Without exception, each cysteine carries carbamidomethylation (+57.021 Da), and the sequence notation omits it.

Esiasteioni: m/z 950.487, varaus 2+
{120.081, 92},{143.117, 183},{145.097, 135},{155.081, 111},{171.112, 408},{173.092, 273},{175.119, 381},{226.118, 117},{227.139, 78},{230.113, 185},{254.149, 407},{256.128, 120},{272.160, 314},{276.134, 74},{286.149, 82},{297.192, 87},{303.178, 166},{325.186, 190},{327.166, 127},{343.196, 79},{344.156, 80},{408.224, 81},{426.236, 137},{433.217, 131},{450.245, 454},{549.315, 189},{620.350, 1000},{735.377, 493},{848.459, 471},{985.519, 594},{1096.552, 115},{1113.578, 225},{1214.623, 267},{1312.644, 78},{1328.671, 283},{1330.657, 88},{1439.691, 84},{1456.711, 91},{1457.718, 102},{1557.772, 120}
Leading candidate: VATATQNTQHLDAVFQR (almost certain, 99%)
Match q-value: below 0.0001
Taxon: Proteus mirabilis
Measured neutral mass: 1898.959 Da
Peaks accounted for:
* 175.119 = y1
* 303.178 = y2
* 450.245 = y3
* 549.315 = y4
* 620.350 = y5
* 735.377 = y6
* 848.459 = y7
* 985.519 = y8
* 1113.578 = y9
* 1214.623 = y10
* 1328.671 = y11
* 1557.772 = y13
* 171.112 = b2
* 272.160 = b3
* 343.196 = b4
* 286.149 = y2-NH3
* 433.217 = y3-NH3
* 1096.552 = y9-NH3
* 1439.691 = y12-NH3
* 254.149 = b3-H2O
* 325.186 = b4-H2O
* 426.236 = b5-H2O
* 143.117 = a2
* 145.097 = internal AT-CO
* 155.081 = internal AT-H2O
* 173.092 = internal AT
* 230.113 = internal TQ
* 276.134 = internal FQ
* 344.156 = internal TQN
* 120.081 = imm F

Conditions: The study covers Candida albicans and Proteus mirabilis HI4320. Sample conditions: strain: HI4320; medium: KBM cell culture medium; treatment: none (unconditioned medium); time: 5 h. Enzyme: trypsin. Instrument used: Q Exactive HF.